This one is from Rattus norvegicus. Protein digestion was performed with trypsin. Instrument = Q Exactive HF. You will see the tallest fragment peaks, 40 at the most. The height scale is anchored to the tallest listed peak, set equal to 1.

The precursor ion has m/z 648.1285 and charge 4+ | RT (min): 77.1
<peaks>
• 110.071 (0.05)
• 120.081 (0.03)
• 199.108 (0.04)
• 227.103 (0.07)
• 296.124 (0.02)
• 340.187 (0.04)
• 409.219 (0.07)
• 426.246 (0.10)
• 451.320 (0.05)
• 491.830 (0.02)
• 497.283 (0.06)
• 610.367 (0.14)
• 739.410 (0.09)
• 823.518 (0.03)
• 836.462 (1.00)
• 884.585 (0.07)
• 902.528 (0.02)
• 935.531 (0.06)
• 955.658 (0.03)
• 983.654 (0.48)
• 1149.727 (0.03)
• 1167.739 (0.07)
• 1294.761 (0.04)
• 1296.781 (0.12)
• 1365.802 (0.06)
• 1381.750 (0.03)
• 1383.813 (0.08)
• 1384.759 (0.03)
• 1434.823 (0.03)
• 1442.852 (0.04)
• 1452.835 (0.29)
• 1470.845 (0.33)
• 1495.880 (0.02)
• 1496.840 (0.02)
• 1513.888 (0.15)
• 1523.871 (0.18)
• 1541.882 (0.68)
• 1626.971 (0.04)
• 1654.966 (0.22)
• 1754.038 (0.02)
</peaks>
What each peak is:
426.246: y4
497.283: y5 +A
610.367: y6 +L
739.410: y7 +E
836.462: y8 +P
935.531: y9 +V
884.585: b2 +[TMTpro]-FK[TMTpro]
983.654: b3 +V
1167.739: b5 +PS
1296.781: b6 +E
1383.813: b7 +S
1470.845: b8 +S
1541.882: b9 +A
1654.966: b10 +L
1754.038: b11 +V
409.219: y4-NH3
1149.727: b5-H2O
1365.802: b7-H2O
1452.835: b8-H2O
1523.871: b9-H2O
955.658: a3
1442.852: a8
1513.888: a9
1626.971: a10
199.108: internal PE-CO
227.103: internal PE
340.187: internal PEL
120.081: Imm-F
Match: [TMTpro]-FK[TMTpro]VPSESSALVPELAPGPR - 99%
Theoretical neutral mass: 2588.4823 Da
Error: +1.0 ppm
Cleavages seen: 13 of 18
Measured neutral mass: 2588.485 Da